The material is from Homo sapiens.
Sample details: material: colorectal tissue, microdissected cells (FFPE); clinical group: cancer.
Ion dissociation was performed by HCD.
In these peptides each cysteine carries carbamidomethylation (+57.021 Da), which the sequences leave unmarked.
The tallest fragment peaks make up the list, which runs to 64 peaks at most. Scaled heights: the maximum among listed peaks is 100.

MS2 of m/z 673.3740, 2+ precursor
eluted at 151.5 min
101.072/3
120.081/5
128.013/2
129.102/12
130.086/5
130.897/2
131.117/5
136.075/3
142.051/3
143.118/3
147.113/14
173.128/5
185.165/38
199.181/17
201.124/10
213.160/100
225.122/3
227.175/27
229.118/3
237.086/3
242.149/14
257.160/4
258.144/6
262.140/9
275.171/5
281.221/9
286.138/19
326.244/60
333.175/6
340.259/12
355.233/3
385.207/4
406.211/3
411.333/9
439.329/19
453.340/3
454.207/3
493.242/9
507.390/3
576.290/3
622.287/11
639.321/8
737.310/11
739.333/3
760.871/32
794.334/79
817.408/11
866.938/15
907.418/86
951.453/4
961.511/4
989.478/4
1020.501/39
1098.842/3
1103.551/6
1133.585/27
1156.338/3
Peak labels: 101.072: imm. Q; 129.102: y1-18; 130.086: y1-17; 147.113: y1; 185.165: a2; 199.181: LL-28 internal; 213.160: b2; 227.175: LL internal; 257.160: y2-18; 258.144: y2-17; 275.171: y2; 286.138: LGD internal; 326.244: b3; 340.259: LLL internal; 406.211: y3; 411.333: a4; 439.329: b4; 453.340: LLLL internal; 493.242: y4; 622.287: y5; 737.310: y6; 794.334: y7; 907.418: y8; 1020.501: y9; 1133.585: y10
What it could be: {"VLLLLGDESMQK": "firm"}
PTMs: none
Monoisotopic mass: 1344.7323 Da
Error: +0.9 ppm
Matched intensity: 76%
From protein: Rap1 GTPase-GDP dissociation stimulator 1 (RAP1GDS1, P52306)
Residues: 297-308
Organism: Homo sapiens
Observed mass: 1344.733 Da